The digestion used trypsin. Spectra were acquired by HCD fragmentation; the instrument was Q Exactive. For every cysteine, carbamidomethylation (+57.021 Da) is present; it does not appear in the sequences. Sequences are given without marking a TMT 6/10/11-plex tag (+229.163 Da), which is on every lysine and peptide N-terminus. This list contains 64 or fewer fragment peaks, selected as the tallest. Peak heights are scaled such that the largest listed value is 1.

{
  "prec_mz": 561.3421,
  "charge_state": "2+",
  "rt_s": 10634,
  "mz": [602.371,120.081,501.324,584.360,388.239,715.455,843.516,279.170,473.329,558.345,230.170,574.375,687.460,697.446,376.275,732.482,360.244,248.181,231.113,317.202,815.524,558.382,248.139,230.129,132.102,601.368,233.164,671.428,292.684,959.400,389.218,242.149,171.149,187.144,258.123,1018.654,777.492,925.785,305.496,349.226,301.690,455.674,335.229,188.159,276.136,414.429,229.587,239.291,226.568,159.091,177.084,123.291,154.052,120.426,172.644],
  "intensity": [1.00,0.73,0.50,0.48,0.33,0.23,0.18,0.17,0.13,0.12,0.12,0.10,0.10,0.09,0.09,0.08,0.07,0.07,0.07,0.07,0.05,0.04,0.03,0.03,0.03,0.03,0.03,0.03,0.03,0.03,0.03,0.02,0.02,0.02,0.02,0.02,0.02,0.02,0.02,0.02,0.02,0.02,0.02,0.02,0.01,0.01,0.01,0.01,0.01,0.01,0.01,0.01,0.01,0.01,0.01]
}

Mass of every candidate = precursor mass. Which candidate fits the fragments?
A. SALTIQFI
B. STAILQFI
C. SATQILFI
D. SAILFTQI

SALTIQFI, choice A. Count of matched b and y ions: 8 for A, 6 for B, 5 for C and 4 for D.

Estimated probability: 99%
Peak labels: immonium F 120.081; y1+ 132.102; intact tag 230.170; IQ internal 242.149; QF-CO internal 248.139; QF internal 276.136; y2+ 279.170; b1+ 317.202; a2+ 360.244; b2+ 388.239; y3-H2O+ 389.218; a3+ 473.329; b3+ 501.324; a4+ 574.375; b4-H2O+ 584.360; b4+ 602.371; a5+ 687.460; b5-H2O+ 697.446; b5+ 715.455; a6+ 815.524; b6+ 843.516